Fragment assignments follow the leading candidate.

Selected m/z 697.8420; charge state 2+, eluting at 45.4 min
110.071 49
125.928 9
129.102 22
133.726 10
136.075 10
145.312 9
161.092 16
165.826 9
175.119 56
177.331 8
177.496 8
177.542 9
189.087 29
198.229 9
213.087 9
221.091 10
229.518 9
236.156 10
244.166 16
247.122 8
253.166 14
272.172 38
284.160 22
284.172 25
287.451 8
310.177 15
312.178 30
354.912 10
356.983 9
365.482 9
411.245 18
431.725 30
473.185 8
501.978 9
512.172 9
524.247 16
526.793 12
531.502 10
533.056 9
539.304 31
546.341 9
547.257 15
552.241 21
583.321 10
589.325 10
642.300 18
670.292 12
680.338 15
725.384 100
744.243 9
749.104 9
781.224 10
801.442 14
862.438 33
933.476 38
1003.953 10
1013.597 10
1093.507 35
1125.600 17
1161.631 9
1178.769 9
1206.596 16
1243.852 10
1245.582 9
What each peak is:
m/z 725.384: y_5
m/z 175.119: y_1
m/z 110.071: Imm-H
m/z 933.476: y_7
m/z 1093.507: y_8
m/z 862.438: y_6
m/z 539.304: y_4
m/z 312.178: y_2
m/z 431.725: y_6^2+
m/z 189.087: b_2
m/z 284.160: b_3-H2O
m/z 642.300: a_6
m/z 411.245: y_3
m/z 161.092: a_2
m/z 1206.596: y_9
m/z 547.257: y_8^2+
m/z 670.292: b_6
Leading candidate: TSLC[Carbamidomethyl]AHWQVHR (confidence 99%)
Elemental formula: C60H91N21O16S
Mass error: +1.5 ppm
Protein: Collagen alpha-1(XIV) chain (COL14A1, Q05707)
Location: 933-943
Measured neutral mass: 1393.669 Da
Order not shown by the fragments: T1-S2

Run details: The sample under study is from Homo sapiens. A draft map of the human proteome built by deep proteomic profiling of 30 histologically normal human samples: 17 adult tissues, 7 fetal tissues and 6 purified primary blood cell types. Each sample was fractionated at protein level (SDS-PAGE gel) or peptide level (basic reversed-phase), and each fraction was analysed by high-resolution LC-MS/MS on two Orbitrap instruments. The sample: clinical group: histologically normal; time: adult; material: testis; extract: SDS-PAGE gel protein fractionation; method: gel fractionation, LTQ Orbitrap Elite; fraction: 05. Fragmentation by HCD.